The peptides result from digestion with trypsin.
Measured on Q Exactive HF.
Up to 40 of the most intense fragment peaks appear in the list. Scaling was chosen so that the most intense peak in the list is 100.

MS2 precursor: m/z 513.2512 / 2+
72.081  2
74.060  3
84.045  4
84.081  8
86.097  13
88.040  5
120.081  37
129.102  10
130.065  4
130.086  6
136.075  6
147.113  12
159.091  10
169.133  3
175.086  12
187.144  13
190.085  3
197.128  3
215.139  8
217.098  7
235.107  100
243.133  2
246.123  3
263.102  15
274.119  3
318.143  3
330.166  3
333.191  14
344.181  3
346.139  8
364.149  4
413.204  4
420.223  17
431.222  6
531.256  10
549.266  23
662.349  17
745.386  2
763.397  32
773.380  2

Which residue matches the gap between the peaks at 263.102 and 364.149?
The separation is 101.047, consistent with threonine (T) at residue mass 101.048.

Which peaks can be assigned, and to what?
74.060 T immonium, 84.045 E-H2O immonium, 84.081 K-NH3 immonium, 86.097 L/I immonium, 88.040 a1, 120.081 F immonium, 129.102 y1-H2O, 130.086 y1-NH3, 147.113 y1, 159.091 W immonium, 187.144 internal TI-CO, 197.128 internal TI-H2O, 215.139 internal TI, 235.107 a2, 243.133 internal IE, 246.123 internal SW-CO, 263.102 b2, 274.119 internal SW, 330.166 internal IES, 333.191 y2, 344.181 internal TIE, 346.139 b3-H2O, 364.149 b3, 420.223 y3, 531.256 y4-H2O, 549.266 y4, 662.349 y5, 745.386 y6-H2O, 763.397 y6

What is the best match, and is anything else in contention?
DFTIESWK - 0.99

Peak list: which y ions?
y1, y2, y3, y4, y5 and y6.